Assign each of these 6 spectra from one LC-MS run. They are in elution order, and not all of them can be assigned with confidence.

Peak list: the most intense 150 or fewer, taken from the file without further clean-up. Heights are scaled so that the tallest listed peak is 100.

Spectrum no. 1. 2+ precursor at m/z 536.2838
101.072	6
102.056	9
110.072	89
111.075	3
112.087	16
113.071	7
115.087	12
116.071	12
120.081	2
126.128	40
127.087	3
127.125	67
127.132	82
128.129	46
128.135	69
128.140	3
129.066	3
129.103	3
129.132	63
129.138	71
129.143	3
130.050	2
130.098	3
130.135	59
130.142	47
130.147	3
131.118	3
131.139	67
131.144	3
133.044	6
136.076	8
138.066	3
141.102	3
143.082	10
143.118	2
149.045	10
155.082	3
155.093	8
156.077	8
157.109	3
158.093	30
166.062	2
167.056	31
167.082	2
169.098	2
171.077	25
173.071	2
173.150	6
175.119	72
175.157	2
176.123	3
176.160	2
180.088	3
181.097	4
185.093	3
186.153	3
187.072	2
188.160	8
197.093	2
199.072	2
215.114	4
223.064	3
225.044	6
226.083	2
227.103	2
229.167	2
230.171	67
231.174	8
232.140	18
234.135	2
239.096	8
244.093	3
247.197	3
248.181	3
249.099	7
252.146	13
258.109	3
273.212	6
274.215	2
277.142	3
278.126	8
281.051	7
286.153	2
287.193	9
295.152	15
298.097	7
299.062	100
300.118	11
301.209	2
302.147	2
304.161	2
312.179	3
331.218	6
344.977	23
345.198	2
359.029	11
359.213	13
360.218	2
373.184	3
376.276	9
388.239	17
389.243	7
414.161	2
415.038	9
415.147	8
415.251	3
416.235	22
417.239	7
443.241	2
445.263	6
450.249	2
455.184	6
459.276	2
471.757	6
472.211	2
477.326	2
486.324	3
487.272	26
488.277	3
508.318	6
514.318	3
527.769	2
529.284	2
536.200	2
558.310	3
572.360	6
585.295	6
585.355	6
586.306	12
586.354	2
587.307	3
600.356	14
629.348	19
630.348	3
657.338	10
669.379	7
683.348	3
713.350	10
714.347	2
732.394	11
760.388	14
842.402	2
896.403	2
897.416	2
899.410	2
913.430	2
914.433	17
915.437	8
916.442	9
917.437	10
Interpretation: none found

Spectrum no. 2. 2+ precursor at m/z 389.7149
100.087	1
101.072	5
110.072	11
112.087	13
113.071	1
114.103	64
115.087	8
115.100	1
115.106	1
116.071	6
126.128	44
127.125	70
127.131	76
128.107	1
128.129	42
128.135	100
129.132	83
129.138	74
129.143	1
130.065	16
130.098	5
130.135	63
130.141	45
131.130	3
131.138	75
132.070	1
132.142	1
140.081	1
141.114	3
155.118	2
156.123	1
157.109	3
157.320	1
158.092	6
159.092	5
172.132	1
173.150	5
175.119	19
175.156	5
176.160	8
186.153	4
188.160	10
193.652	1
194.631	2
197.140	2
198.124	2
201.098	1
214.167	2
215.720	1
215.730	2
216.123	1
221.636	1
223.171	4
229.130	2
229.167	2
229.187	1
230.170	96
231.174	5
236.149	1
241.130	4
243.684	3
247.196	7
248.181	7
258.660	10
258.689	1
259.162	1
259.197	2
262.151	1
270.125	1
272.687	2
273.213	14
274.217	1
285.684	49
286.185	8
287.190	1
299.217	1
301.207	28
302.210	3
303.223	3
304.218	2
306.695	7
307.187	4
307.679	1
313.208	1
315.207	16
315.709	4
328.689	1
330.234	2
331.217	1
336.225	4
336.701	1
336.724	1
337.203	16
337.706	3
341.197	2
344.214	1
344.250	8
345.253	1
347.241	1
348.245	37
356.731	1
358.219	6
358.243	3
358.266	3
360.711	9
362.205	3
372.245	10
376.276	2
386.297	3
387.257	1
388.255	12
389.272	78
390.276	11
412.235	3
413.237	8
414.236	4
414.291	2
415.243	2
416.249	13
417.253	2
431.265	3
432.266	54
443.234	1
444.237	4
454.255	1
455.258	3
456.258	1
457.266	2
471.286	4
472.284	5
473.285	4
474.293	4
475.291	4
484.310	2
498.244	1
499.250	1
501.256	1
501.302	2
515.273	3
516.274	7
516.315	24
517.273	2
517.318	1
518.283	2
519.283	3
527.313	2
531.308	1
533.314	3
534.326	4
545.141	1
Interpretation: unknown

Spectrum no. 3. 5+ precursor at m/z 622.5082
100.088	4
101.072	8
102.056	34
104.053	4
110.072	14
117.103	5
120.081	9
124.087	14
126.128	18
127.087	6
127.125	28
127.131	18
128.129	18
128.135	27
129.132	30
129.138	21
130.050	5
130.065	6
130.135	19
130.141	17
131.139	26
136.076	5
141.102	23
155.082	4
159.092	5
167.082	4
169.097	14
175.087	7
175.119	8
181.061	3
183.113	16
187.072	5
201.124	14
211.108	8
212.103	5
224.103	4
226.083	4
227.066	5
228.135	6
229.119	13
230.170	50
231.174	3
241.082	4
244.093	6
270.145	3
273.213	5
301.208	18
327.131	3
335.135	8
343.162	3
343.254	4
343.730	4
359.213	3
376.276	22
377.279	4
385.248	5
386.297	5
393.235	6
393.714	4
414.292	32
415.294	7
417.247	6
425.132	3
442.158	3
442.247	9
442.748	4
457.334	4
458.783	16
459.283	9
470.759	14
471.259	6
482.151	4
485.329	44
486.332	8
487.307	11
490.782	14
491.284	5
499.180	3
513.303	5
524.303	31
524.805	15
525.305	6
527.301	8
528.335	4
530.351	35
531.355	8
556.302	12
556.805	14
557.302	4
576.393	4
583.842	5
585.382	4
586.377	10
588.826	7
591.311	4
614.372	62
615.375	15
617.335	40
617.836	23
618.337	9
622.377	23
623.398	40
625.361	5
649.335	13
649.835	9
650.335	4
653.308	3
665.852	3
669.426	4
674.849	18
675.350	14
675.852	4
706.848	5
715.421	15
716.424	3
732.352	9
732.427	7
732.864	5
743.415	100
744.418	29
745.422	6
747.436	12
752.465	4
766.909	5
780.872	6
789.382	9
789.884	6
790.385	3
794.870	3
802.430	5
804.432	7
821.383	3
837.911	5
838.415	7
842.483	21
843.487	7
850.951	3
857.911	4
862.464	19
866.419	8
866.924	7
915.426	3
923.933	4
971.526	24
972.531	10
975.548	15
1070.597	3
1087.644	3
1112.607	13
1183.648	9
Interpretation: [+229.1629]-ALAEEVEVQDGPNDDGEMFM[+15.9949]RPGK[+229.1629]
Match probability: 95%
Not ruled out: none found
PTMs: a TMT 6/10/11-plex tag on the N-terminus, oxidation on M20 and a TMT 6/10/11-plex tag on K24; Calculated mass: 3107.4945 Da; Precursor error: +3.2 ppm; Explained intensity: 67%; Species: Mus musculus
Assignments:
- 376.276: y1
- 530.351: y3
- 343.730: y4²⁺
- 417.247: y5²⁺
- 490.782: y6²⁺
- 556.302: y7²⁺
- 649.335: y9²⁺
- 706.848: y10²⁺
- 821.383: y12²⁺
- 301.208: b1
- 414.292: b2
- 485.329: b3
- 614.372: b4
- 743.415: b5
- 842.483: b6
- 971.526: b7
- 1070.597: b8
- 669.426: y4-NH3
- 385.248: y5-CH4SO²⁺
- 458.783: y6-CH4SO²⁺
- 524.303: y7-CH4SO²⁺
- 617.335: y9-CH4SO²⁺
- 674.849: y10-CH4SO²⁺
- 789.382: y12-CH4SO²⁺
- 273.213: a1
- 386.297: a2
- 457.334: a3
- 586.377: a4
- 715.421: a5
- 327.131: int. PND
- 343.162: int. VQD
- 442.158: int. PNDD
- 499.180: int. PNDDG
- 101.072: immonium Q
- 102.056: immonium E
- 104.053: immonium M
- 120.081: immonium F
- 230.170: whole tag
- 126.128: reporter ion
- 127.125: reporter ion
- 127.131: reporter ion
- 128.129: reporter ion
- 128.135: reporter ion
- 129.132: reporter ion
- 129.138: reporter ion
- 130.135: reporter ion
- 130.141: reporter ion
- 131.139: reporter ion
- 231.174: whole tag 13C
- 377.279: y1 13C
- 415.294: b2 13C
- 459.283: y6-CH4SO²⁺ 13C
- 486.332: b3 13C
- 491.284: y6²⁺ 13C
- 524.805: y7-CH4SO²⁺ 13C
- 525.305: y7-CH4SO²⁺ 13C2
- 531.355: y3 13C
- 556.805: y7²⁺ 13C
- 557.302: y7²⁺ 13C2
- 615.375: b4 13C
- 617.836: y9-CH4SO²⁺ 13C
- 618.337: y9-CH4SO²⁺ 13C2
- 649.835: y9²⁺ 13C
- 650.335: y9²⁺ 13C2
- 675.350: y10-CH4SO²⁺ 13C
- 675.852: y10-CH4SO²⁺ 13C2
- 716.424: a5 13C
- 744.418: b5 13C
- 745.422: b5 13C2
- 789.884: y12-CH4SO²⁺ 13C
- 790.385: y12-CH4SO²⁺ 13C2
- 843.487: b6 13C
- 972.531: b7 13C

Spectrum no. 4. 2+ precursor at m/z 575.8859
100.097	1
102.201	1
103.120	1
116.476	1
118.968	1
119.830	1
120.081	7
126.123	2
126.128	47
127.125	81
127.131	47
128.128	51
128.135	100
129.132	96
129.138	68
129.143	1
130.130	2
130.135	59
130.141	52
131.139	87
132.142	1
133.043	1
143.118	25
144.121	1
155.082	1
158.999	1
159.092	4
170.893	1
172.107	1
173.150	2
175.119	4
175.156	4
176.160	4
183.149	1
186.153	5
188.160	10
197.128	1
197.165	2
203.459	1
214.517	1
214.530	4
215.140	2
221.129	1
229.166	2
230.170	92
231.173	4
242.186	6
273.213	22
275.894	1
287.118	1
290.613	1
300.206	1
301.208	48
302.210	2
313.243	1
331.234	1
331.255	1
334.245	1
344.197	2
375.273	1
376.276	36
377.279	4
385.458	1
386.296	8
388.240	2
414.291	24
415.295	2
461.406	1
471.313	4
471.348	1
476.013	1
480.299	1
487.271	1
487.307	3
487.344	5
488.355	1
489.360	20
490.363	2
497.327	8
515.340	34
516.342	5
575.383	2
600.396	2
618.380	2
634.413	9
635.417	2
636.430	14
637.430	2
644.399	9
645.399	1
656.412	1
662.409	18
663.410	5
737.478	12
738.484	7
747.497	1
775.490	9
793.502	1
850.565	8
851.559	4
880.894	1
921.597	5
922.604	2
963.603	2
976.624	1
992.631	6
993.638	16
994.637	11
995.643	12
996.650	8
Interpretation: no reliable match

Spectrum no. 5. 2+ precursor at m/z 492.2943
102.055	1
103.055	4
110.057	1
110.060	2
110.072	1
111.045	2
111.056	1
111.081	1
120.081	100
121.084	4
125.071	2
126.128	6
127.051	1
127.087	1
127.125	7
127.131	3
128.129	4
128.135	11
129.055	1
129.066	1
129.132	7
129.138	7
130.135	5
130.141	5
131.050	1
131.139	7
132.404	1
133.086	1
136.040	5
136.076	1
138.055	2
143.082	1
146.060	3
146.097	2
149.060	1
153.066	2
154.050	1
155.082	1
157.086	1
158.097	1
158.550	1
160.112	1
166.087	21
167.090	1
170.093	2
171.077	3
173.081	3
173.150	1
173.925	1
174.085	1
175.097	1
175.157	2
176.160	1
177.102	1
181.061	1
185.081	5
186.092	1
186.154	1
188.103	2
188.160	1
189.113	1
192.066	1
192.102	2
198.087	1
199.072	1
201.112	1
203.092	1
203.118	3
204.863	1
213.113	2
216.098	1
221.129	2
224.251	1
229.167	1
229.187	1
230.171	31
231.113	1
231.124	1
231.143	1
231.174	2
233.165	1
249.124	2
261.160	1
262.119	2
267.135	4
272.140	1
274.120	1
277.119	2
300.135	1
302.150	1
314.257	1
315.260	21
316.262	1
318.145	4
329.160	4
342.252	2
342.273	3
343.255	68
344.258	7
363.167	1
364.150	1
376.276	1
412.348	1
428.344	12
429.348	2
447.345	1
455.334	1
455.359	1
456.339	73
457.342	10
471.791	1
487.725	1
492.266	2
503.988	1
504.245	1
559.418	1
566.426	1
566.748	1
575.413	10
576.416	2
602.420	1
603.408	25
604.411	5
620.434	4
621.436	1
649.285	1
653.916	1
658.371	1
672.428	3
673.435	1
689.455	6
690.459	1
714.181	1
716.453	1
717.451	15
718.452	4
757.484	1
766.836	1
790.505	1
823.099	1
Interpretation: unidentified

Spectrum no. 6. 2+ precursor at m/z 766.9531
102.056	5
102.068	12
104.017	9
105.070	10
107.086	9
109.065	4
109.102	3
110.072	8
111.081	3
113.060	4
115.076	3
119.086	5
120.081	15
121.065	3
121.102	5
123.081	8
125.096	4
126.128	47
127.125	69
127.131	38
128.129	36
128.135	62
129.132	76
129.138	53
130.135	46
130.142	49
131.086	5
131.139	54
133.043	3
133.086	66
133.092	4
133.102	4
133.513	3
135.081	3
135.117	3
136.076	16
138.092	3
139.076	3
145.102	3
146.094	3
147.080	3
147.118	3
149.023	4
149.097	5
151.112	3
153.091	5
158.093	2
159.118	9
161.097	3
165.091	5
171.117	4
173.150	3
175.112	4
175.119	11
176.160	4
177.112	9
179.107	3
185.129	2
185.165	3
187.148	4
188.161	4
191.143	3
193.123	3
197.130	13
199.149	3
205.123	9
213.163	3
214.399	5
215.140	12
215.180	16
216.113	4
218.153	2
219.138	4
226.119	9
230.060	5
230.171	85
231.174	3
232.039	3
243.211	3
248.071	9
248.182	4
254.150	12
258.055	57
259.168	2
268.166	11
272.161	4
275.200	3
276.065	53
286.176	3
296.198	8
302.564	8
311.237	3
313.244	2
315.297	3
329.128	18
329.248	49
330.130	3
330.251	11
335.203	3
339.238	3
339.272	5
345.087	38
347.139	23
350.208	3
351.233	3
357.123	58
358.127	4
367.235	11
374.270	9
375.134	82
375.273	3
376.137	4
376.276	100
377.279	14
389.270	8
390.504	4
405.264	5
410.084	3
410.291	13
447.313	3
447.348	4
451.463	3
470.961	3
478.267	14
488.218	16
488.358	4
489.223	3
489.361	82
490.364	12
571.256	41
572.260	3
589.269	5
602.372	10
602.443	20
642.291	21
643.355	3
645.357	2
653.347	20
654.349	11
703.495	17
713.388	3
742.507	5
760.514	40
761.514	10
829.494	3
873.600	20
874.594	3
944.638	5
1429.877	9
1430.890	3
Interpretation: no peptide assigned

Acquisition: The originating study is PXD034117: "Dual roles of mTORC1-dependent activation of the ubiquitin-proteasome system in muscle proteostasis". Taxon: Mus musculus. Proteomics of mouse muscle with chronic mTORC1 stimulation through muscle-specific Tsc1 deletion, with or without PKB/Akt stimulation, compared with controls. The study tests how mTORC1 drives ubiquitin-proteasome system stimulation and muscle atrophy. The sample: material: skeletal muscle. Protease for the digest: trypsin. Note that the instrument was Q Exactive HF.